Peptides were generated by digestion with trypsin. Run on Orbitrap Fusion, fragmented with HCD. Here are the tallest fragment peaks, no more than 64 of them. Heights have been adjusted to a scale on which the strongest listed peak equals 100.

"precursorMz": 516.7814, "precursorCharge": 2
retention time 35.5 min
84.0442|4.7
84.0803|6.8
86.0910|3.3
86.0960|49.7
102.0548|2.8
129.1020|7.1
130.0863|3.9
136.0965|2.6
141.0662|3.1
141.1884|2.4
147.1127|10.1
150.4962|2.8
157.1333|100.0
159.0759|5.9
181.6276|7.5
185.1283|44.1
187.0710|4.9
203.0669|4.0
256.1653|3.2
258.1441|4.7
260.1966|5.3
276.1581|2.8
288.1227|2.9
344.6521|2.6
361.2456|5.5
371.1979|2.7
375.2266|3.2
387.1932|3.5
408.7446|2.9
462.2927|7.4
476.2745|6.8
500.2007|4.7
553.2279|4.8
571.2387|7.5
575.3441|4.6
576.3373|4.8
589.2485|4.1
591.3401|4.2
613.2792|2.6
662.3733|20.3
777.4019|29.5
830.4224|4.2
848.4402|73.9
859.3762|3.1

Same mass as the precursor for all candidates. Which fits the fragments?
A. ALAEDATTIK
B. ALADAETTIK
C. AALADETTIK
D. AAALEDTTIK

B
For the b and y ions, the match counts are 8 for A, 11 for B, 7 for C and 4 for D.

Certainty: very strong, 99%
Peak annotations:
147.1127 y1
260.1966 y2
361.2456 y3
462.2927 y4
591.3401 y5
662.3733 y6
777.4019 y7
848.4402 y8
185.1283 b2
256.1653 b3
371.1979 b4
129.1020 y1-H2O
130.0863 y1-NH3
830.4224 y8-H2O
157.1333 a2
159.0759 internal AD-CO
187.0710 internal AD
84.0442 E-H2O immonium
84.0803 K-NH3 immonium
86.0960 L/I immonium
102.0548 E immonium
Likely interfering peptide: KTDAQADEIVTVEK (3+, m/z 516.27): y2 276.1581, y3 375.2266, y4 476.2745, y5 575.3441, b8 859.3762